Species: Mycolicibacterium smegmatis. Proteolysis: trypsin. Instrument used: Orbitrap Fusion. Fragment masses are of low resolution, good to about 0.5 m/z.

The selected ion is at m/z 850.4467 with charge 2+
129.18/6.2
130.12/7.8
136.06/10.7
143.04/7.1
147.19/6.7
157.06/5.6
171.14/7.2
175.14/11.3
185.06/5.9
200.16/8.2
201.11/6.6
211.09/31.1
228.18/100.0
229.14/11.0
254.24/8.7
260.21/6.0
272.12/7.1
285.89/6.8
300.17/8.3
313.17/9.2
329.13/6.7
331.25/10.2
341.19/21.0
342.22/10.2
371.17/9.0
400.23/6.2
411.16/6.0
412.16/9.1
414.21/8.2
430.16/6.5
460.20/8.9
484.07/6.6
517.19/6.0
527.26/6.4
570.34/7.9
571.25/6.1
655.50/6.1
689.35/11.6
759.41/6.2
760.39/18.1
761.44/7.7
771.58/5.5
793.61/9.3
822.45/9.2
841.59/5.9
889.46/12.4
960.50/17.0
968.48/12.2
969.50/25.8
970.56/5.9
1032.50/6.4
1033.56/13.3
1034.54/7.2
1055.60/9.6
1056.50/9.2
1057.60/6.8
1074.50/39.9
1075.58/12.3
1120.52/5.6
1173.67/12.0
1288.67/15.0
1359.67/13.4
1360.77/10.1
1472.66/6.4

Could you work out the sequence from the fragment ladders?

The neutral mass calculated from the precursor m/z 850.4467 and charge 2+ is 1698.879 Da.

y ladder from the C-terminus, baseline water + proton = 19.018:
y1 147.19: +128.17 = K/Q
y2 260.21: +113.02 = L/I
y3 331.25: +71.04 = A
y4 460.20: +128.95 = E
y6 689.35: +229.15 = a gap, perhaps D + N, or K/Q + T
y7 760.39: +71.04 = A
y8 889.46: +129.07 = E
y9 960.50: +71.04 = A
y10 1074.50: +114.00 = N
y11 1173.67: +99.17 = V
y12 1288.67: +115.00 = D
y13 1359.67: +71.00 = A
y14 1472.66: +112.99 = L/I
Last y ion to whole peptide (MH+): 227.23 = a gap, perhaps A + R, or K/Q + V, or L/I + N

Beginning at a proton (1.007), read the b ions from the N-terminus:
b2 228.18: +227.17 = a gap, perhaps A + R, or K/Q + V, or L/I + N
b3 341.19: +113.01 = L/I
b4 412.16: +70.97 = A
b5 527.26: +115.10 = D

Reading, N- to C-terminus: <gap 227.17>LADVNAEA<gap 229.15>EAL(K/Q) (unresolved stretches are given as masses). I and L are not distinguished.

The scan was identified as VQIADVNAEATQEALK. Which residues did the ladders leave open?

VQ accounts for the 227.17 gap (calc. 227.127).
TQ accounts for the 229.15 gap (calc. 229.106).
The peptide's calculated mass is 1698.879 Da.

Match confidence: very strong
Ion assignments: y1-H2O at 129.18; y1-NH3 at 130.12; y1 at 147.19; a2 at 200.16; b2-NH3 at 211.09; b2 at 228.18; y2 at 260.21; a3 or y3-H2O at 313.17; y3 at 331.25; b3 at 341.19; b4 at 412.16; y4 at 460.20; b5 at 527.26; y5-H2O at 570.34; y6 at 689.35; y7 at 760.39; y7 isotope at 761.44; prec-H2O++ at 841.59; y8 at 889.46; y9 at 960.50; y10 at 1074.50; y10 isotope at 1075.58; y11 at 1173.67; y12 at 1288.67; y13 at 1359.67; y13 isotope at 1360.77; y14 at 1472.66